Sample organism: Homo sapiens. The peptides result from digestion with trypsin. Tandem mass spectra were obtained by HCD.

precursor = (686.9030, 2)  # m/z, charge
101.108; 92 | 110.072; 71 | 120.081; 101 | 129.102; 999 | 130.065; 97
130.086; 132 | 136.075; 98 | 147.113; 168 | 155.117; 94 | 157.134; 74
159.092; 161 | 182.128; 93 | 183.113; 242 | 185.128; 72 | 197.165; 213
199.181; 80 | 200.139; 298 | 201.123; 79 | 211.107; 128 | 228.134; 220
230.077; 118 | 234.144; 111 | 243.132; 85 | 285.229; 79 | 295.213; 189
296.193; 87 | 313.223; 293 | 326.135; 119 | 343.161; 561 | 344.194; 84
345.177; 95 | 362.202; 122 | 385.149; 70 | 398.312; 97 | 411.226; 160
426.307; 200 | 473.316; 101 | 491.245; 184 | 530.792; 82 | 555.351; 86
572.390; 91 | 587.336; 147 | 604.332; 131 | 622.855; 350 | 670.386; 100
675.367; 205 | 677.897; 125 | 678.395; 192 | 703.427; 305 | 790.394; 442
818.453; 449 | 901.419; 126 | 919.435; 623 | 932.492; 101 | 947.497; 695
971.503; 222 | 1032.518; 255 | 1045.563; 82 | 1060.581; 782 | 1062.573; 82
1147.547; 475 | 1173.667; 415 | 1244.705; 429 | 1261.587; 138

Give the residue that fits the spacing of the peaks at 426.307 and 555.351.
Gap 129.044: glutamate (E), residue mass 129.043.

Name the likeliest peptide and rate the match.
1. KAILEDMVRLGK (prob. 99%)

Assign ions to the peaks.
129.102: y1-18 | 1060.581: y9 | 947.497: y8 | 818.453: y7 | 1244.705: y11 | 1173.667: y10 | 622.855: y11^2 | 703.427: y6 | 200.139: b2 | 313.223: b3 | 183.113: b2-17 | 426.307: b4 | 678.395: parent-17^2 | 295.213: b3-18 | 147.113: y1 | 587.336: y10^2 | 130.086: y1-17 | 677.897: parent-18^2 | 473.316: y4 | 398.312: a4 | 182.128: b2-18 | 101.108: a1 | 572.390: y5 | 296.193: b3-17 | 555.351: b5 | 243.132: int LE | 530.792: y9^2 | 285.229: a3 | 157.134: int AI-28 | 185.128: int AI

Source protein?
Long-chain-fatty-acid--CoA ligase 1 (ACSL1, P33121), residues 632 to 643 (not unique: other genes encoding it, 1).

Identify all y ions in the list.
y1, y4, y5, y6, y7, y8, y9, y10 and y11.

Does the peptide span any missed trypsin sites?
Yes, 2; the enzyme did not cut after K1 and R9.

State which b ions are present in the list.
b2, b3, b4 and b5.